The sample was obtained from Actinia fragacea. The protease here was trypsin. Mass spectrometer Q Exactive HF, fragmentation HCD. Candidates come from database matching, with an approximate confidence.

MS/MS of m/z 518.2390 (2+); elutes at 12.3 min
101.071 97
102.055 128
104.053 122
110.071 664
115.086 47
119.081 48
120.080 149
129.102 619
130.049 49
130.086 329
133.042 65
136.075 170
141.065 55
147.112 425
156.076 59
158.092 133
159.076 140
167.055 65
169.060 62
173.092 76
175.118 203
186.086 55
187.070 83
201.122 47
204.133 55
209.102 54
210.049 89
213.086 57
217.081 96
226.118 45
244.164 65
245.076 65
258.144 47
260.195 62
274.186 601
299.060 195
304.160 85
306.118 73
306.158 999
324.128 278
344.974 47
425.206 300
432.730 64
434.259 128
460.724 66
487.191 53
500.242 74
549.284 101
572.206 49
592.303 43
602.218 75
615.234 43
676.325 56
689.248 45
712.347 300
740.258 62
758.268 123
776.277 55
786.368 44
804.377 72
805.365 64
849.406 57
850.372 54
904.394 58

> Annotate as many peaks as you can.
147.112 = y1 +K | 260.195 = y2 +L | 434.259 = y4 +SS | 549.284 = y5 +D | 712.347 = y6 +Y | 849.406 = y7 +H | 425.206 = y7++ | 460.724 = y8++ +A | 187.070 = b2 +DA | 324.128 = b3 +H | 487.191 = b4 +Y | 602.218 = b5 +D | 689.248 = b6 +S | 776.277 = b7 +S | 129.102 = y1-H2O | 130.086 = y1-NH3 | 169.060 = b2-H2O | 306.118 = b3-H2O | 758.268 = b7-H2O | 159.076 = a2 | 201.122 = int SL | 209.102 = int AH | 110.071 = H immonium | 136.075 = Y immonium

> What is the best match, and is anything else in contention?
DAHYDSSLK
ID confidence: 99%

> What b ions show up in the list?
b2, b3, b4, b5, b6 and b7.

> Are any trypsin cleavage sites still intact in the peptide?
No missed sites.

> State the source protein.
Carbonic anhydrase (LOC116299355, A0A6P8I9F7, Actinia tenebrosa), residues 72 to 80.